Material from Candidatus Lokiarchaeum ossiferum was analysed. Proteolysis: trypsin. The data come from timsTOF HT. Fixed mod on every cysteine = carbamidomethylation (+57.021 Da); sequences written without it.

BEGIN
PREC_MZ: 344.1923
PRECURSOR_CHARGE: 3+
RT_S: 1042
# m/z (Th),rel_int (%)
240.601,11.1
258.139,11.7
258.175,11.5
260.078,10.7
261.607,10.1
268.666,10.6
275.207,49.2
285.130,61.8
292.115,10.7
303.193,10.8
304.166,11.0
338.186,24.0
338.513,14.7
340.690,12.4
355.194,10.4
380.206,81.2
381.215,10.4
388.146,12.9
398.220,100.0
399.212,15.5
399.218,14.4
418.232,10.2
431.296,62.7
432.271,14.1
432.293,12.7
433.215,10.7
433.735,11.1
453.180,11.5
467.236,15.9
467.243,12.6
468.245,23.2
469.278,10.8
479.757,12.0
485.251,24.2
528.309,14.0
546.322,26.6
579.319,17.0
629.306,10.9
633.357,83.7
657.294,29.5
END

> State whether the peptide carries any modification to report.
No modifications to list.

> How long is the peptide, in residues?
Its length is 9 residues.

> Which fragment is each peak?
y2+ at 275.207 | b2+ at 285.130 | precursor-H2O+++ at 338.186 | precursor-NH3+++ at 338.513 | b3-H2O+ at 380.206 | b3+ at 398.220 | y4+ at 431.296 | b8-H2O++ at 433.735 | b4-H2O+ at 467.243 | b4+ at 485.251 | y5-H2O+ at 528.309 | y5+ at 546.322 | a6+ at 629.306 | y6+ at 633.357 | b6+ at 657.294

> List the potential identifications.
HFISDGVKK (0.99)

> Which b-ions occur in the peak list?
b2, b3, b4 and b6.

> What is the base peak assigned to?
Peak at m/z 398.220, assigned b3+: the first 3 residues (HFI), charge 1+.

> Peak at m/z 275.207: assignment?
The annotation at m/z 275.207 is y2+, which stands for the last 2 residues (KK), charge 1+.

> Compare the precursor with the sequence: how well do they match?
The deviation from the calculated m/z of 344.1942 is -5.5 ppm.